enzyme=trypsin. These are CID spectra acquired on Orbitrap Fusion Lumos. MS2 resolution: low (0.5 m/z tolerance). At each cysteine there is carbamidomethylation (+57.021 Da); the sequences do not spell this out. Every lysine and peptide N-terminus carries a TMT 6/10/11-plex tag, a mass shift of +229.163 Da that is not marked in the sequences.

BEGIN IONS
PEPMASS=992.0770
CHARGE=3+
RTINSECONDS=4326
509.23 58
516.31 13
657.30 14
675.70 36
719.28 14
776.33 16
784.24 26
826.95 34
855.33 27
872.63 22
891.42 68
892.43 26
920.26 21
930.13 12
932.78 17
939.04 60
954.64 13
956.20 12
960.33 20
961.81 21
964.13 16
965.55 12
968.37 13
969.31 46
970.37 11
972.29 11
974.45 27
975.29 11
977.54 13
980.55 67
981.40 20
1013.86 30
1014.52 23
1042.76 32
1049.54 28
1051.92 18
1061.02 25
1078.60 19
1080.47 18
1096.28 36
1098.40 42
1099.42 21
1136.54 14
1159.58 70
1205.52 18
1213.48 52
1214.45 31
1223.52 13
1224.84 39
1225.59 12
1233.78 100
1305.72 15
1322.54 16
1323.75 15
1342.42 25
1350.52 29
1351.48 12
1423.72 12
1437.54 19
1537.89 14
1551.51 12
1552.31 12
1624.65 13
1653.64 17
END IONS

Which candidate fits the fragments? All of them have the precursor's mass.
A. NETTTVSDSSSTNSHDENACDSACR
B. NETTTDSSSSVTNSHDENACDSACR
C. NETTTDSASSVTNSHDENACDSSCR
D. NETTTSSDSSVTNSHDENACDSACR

(C)

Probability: 0.99
Fragment annotation:
m/z 509.23: y4
m/z 784.24: y6 +CD
m/z 855.33: y7 +A
m/z 969.31: y8 +N
m/z 1098.40: y9 +E
m/z 1213.48: y10 +D
m/z 1350.52: y11 +H
m/z 675.70: y11^2+
m/z 1437.54: y12 +S
m/z 719.28: y12^2+
m/z 1551.51: y13 +N
m/z 826.95: y14^2+ +T
m/z 920.26: y16^2+ +SV
m/z 1042.76: y19^2+ +SAS
m/z 891.42: b6
m/z 1049.54: b8 +SA
m/z 1136.54: b9 +S
m/z 1223.52: b10 +S
m/z 1322.54: b11 +V
m/z 1423.72: b12 +T
m/z 1624.65: b14 +NS
m/z 939.04: b16^2+ +HD
m/z 1096.28: b19^2+ +ENA
m/z 1233.78: b21^2+ +CD
m/z 657.30: b4-18
m/z 1205.52: b10-18
m/z 872.63: b15-18^2+
m/z 930.13: b16-18^2+
m/z 776.33: y13^2+ or b5
m/z 892.43: b6 iso1
m/z 970.37: y8 iso1
m/z 1099.42: y9 iso1
m/z 1214.45: y10 iso1
m/z 1351.48: y11 iso1